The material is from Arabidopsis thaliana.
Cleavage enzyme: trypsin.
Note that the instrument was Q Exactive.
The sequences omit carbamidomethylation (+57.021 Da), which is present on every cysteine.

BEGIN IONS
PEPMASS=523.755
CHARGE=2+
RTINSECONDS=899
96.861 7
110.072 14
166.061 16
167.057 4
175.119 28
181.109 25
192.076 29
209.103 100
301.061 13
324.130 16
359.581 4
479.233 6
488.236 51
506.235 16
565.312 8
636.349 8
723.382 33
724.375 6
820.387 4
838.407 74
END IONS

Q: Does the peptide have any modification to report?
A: Modifications to report: none.

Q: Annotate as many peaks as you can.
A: {"175.119": "y1", "565.312": "y4", "636.349": "y5", "723.382": "y6", "838.407": "y7", "488.236": "y8++", "209.103": "b2", "324.130": "b3", "820.387": "y7-H2O", "479.233": "y8-H2O++", "181.109": "a2", "110.072": "imm H"}

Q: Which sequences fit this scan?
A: AHDSAFKDR, very strong

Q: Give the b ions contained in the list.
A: b2 and b3.

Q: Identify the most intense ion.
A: The annotation at m/z 209.103 is b2, which stands for the first 2 residues (AH), charge 1+.

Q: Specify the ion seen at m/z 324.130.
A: The peak at m/z 324.130 is assigned to b3, which represents the first 3 residues (AHD), charge 1+.

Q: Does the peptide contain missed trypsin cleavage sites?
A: 1; cleavage was missed after K7.